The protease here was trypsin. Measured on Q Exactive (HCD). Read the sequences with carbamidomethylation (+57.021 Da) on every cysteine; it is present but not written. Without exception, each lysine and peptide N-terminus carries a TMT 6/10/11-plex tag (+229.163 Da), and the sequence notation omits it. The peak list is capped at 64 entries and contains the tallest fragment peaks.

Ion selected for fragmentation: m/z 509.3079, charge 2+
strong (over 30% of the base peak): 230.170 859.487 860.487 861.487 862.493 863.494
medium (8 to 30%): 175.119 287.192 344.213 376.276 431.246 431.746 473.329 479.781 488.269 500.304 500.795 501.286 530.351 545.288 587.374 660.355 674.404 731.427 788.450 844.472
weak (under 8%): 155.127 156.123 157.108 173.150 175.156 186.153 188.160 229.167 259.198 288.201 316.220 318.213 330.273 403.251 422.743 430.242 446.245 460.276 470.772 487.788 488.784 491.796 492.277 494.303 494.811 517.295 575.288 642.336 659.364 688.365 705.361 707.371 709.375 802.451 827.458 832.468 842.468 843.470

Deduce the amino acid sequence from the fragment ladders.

The 2+ precursor ion, m/z 509.3079, has neutral mass 1016.601 Da.

y-ion ladder, read starting at the C-terminus, from H2O plus a proton (19.018):
y1 376.276: +357.258 = K(+229.16)
y2 473.329: +97.053 = P
y3 530.351: +57.022 = G
y4 587.374: +57.023 = G
y5 674.404: +87.030 = S
y6 731.427: +57.023 = G
From the last y ion up to MH+: 286.18 = G with the terminal +229.16

b ions read from the N-terminal end; the starting point is a proton (1.007):
b1 287.192: +286.185 = G with the terminal +229.16
b2 344.213: +57.021 = G
b3 431.246: +87.033 = S
b4 488.269: +57.023 = G
b5 545.288: +57.019 = G
b6 642.336: +97.048 = P
Last b ion to MH+ minus water: 357.26 = K(+229.16)

The peptide that matches is GGSGGPK, with a calculated mass of 1016.602 Da.

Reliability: confident
Explained peaks: 230.17 -> cleaved tag | 259.20 -> a1 | 287.19 -> b1 | 316.22 -> a2 | 344.21 -> b2 | 376.28 -> y1 | 403.25 -> a3 | 431.25 -> b3 | 460.28 -> a4 | 473.33 -> y2 | 488.27 -> b4 | 500.30 -> prec-H2O^2+ | 500.80 -> prec-NH3^2+ | 517.30 -> a5 | 530.35 -> y3 | 545.29 -> b5 | 587.37 -> y4 | 642.34 -> b6 | 674.40 -> y5 | 731.43 -> y6